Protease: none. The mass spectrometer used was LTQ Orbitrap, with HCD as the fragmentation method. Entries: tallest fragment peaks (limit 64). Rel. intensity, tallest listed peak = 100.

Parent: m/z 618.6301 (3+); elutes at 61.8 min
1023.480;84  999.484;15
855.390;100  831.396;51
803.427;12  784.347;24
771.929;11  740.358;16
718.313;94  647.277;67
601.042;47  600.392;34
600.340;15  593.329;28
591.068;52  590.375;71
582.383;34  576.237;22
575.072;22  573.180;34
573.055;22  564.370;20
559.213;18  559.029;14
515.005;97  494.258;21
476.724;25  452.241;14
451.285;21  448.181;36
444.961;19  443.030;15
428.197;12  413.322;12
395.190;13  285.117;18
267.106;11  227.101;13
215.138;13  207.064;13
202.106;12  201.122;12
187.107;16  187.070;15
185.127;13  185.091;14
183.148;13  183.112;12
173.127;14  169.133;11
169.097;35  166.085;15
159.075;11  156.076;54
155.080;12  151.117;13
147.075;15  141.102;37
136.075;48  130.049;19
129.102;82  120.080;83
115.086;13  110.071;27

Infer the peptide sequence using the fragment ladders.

Precursor (3+) at m/z 618.6301: neutral mass 1852.868 Da.

The y series goes from the C-terminus, and its starting value is water plus a proton (19.018):
y1 156.076: +137.058 = H
y2 285.117: +129.041 = E
y3 448.181: +163.064 = Y
y4 576.237: +128.056 = Q
y5 647.277: +71.040 = A
y6 718.313: +71.036 = A
y7 831.396: +113.083 = L/I
y9 999.484: +168.088 = a gap (could be A + P, in either order)
Remainder from the last y ion to MH+: 854.39 = a gap of unknown composition

In the b series, reading runs from the N-terminus and begins at a proton (1.007):
b2 169.097: +168.090 = a gap (could be A + P, in either order)
b4 395.190: +226.093 = a gap (could be E + P, in either order)
b5 494.258: +99.068 = V
b6 593.329: +99.071 = V
b7 740.358: +147.029 = M(+15.99)
b8 855.390: +115.032 = D
b10 1023.480: +168.090 = a gap (could be A + P, in either order)

Reading, N- to C-terminus: [168.090 Da][226.093 Da]VVM[+15.9949]D[168.090 Da]LAAQYEH (unresolved stretches are given as masses). L stands for leucine or isoleucine, which have the same mass.

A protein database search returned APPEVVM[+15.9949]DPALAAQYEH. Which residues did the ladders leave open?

Gap 168.090 -> AP (168.090)
Gap 226.093 -> PE (226.095)
Gap 168.090 -> PA (168.090)
Whole peptide: calculated 1852.867 Da, measured 1852.868.

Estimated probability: 0.99
Explained peaks:
- b_8, 855.390
- y_6, 718.313
- b_10, 1023.480
- y_5, 647.277
- y_1, 156.076
- y_7, 831.396
- Y immonium, 136.075
- a_2, 141.102
- y_3, 448.181
- b_2, 169.097
- b_6, 593.329
- H immonium, 110.071
- y_4, 576.237
- b_5, 494.258
- y_2, 285.117
- y_4-NH3, 559.213
- b_7, 740.358
- y_9, 999.484
- internal-PE, 227.101
- b_4, 395.190
- internal-AL, 185.127
- y_2-H2O, 267.106